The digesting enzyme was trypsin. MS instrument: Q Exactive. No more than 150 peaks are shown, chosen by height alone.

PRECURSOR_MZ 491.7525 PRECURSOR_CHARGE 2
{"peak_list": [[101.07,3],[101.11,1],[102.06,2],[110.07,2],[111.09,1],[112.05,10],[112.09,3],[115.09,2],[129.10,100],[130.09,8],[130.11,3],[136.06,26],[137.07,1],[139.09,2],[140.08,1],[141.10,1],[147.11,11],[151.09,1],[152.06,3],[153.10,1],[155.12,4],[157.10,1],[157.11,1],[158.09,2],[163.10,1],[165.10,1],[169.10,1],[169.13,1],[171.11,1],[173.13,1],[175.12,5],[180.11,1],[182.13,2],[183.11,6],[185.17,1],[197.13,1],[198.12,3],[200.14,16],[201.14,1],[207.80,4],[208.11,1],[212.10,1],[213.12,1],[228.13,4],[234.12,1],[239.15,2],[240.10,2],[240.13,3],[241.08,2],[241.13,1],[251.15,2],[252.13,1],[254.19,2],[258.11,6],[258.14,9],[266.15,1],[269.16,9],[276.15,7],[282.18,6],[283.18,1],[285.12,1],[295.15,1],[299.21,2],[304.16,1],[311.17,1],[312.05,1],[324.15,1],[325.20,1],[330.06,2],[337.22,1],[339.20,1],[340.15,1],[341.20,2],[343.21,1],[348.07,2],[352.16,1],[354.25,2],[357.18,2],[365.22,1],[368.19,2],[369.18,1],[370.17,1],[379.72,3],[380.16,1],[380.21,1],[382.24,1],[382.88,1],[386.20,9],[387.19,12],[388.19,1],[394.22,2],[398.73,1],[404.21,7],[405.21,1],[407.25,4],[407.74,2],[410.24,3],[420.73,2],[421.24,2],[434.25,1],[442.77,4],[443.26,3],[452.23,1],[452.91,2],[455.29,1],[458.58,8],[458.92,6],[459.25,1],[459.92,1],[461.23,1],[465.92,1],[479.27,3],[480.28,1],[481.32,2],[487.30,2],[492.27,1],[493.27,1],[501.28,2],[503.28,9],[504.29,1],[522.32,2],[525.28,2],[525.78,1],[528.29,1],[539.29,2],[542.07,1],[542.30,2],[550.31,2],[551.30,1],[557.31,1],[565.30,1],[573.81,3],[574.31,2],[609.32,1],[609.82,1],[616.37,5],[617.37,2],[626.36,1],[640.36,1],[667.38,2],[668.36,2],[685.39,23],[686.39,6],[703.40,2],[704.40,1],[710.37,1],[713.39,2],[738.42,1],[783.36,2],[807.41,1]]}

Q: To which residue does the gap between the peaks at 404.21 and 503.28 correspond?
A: The difference is 99.07, which corresponds to valine (V), residue mass 99.07.

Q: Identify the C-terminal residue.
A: The residue is lysine (K).

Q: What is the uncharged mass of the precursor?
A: By the relation M = (m/z − 1.00728) × 2, M is 981.490 Da.

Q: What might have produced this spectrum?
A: AKS[+79.9663]IVQEK (99%)

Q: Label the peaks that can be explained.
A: y1 = 147.11, y2 = 276.15, y3 = 404.21, y4 = 503.28, y5 = 616.37, y6 = 783.36, b2 = 200.14, y1-H2O = 129.10, y1-NH3 = 130.09, y2-H2O = 258.14, y3-H2O = 386.20, y3-NH3 = 387.19, y6-H3PO4 = 685.39, y7-H3PO4²⁺ = 407.25, b2-H2O = 182.13, b2-NH3 = 183.11, b3-H3PO4 = 269.16, b4-H3PO4 = 382.24, b5-H3PO4 = 481.32, p-H3PO4²⁺ = 442.77, int. VQE = 357.18, int. S[+79.9663]IV = 380.16, imm Q = 101.07, imm K = 101.11, imm E = 102.06, y1-H2O isotope = 130.11, b2 isotope = 201.14, y3-NH3 isotope = 388.19, y3 isotope = 405.21, y7-H3PO4²⁺ isotope = 407.74, y4 isotope = 504.29, y5 isotope = 617.37, y6-H3PO4 isotope = 686.39

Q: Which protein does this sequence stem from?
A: DUF4045 domain-containing protein (NCU00219, Q7RXK8), residues 1105 to 1112.